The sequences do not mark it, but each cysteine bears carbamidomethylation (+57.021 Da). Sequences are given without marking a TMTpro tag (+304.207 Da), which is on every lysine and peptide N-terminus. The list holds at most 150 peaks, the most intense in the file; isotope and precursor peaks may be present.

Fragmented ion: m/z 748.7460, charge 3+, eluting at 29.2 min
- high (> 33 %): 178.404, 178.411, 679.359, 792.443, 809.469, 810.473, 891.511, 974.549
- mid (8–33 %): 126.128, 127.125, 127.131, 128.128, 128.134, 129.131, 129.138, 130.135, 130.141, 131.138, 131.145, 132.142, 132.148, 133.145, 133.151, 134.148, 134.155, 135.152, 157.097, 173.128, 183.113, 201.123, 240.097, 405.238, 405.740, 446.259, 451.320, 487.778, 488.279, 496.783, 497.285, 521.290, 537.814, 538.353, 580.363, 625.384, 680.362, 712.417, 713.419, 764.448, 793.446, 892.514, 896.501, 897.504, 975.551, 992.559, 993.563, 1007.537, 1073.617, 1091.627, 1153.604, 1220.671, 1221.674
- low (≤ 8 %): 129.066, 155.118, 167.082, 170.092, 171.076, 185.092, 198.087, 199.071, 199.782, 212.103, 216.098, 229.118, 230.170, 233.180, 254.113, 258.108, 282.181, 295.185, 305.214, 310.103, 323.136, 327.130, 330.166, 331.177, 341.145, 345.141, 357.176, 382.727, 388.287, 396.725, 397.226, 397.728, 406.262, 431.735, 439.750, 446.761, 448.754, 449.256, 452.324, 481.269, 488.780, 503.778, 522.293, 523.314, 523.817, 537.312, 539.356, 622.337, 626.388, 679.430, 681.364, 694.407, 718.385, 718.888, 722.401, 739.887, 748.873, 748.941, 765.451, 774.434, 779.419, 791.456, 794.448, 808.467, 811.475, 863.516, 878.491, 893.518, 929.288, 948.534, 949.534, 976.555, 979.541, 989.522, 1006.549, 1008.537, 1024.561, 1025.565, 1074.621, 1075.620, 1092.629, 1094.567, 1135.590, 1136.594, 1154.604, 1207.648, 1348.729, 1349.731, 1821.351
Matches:
#1 TDTGIVTVEQSPSSSK (99%)
Modifications: only the fixed ones | Elemental formula: C83[13C]14H164N20[15N]4O35 | Theoretical neutral mass: 2243.2142 Da | Backbone bonds with an ion: 15 of 15 | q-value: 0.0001 | Protein match: Biorientation of chromosomes in cell division protein 1-like 1 (BOD1L1, Q8NFC6) | Observed mass: 2243.216 Da | Order taken from the database: none
What each peak is:
y_1: 451.320
y_2: 538.353
y_3: 625.384
y_4: 712.417
y_5: 809.469
y_5++: 405.238
y_6: 896.501
y_6++: 448.754
y_7: 1024.561
y_8: 1153.604
b_1: 406.262
b_2: 521.290
b_3: 622.337
b_4: 679.359
b_5: 792.443
b_6: 891.511
b_7: 992.559
b_8: 1091.627
b_9: 1220.671
b_10: 1348.729
y_4-H2O: 694.407
y_5-H2O: 791.456
y_5-NH3++: 396.725
y_6-H2O: 878.491
y_6-H2O++: 439.750
y_7-H2O: 1006.549
y_7-NH3: 1007.537
y_7-H2O++: 503.778
y_8-H2O: 1135.590
y_11-NH3++: 718.385
b_5-H2O: 774.434
b_7-H2O: 974.549
b_8-H2O: 1073.617
a_5: 764.448
a_6: 863.516
int(SP-CO): 157.097
int(SP-H2O): 167.082
int(VT-CO): 173.128
int(VT-H2O): 183.113
int(SP): 185.092
int(QS-H2O): 198.087
int(VT): 201.123
int(QS): 216.098
int(VE): 229.118
int(EQ-H2O): 240.097
int(EQ): 258.108
int(EQS-H2O): 327.130
int(TVE): 330.166
int(EQS): 345.141
int(VEQ): 357.176
cleaved tag: 305.214
reporter: 126.128
reporter: 127.125
reporter: 127.131
reporter: 128.128
reporter: 128.134
reporter: 129.131
reporter: 129.138
reporter: 130.135
reporter: 130.141
reporter: 131.138
reporter: 131.145
reporter: 132.142
reporter: 132.148
reporter: 133.145
reporter: 133.151
reporter: 134.148
reporter: 134.155
reporter: 135.152
y_5-NH3++ isotope: 397.226
y_5-NH3++ 2nd isotope: 397.728
y_5++ isotope: 405.740
y_6++ isotope: 449.256
y_1 isotope: 452.324
b_2 isotope: 522.293
y_2 isotope: 539.356
y_3 isotope: 626.388
b_4 isotope: 680.362
b_4 2nd isotope: 681.364
y_4 isotope: 713.419
y_11-NH3++ isotope: 718.888
a_5 isotope: 765.451
b_5 isotope: 793.446
b_5 2nd isotope: 794.448
y_5 isotope: 810.473
y_5 2nd isotope: 811.475
b_6 isotope: 892.514
b_6 2nd isotope: 893.518
y_6 isotope: 897.504
b_7-H2O isotope: 975.551
b_7-H2O 2nd isotope: 976.555
b_7 isotope: 993.563
y_7-NH3 isotope: 1008.537
y_7 isotope: 1025.565
b_8-H2O isotope: 1074.621
b_8-H2O 2nd isotope: 1075.620
b_8 isotope: 1092.629
y_8-H2O isotope: 1136.594
y_8 isotope: 1154.604
b_9 isotope: 1221.674
b_10 isotope: 1349.731

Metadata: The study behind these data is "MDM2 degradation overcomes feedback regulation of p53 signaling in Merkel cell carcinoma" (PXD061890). organism=Homo sapiens. Digestion protease: trypsin. Instrument: Orbitrap Fusion Lumos, HCD.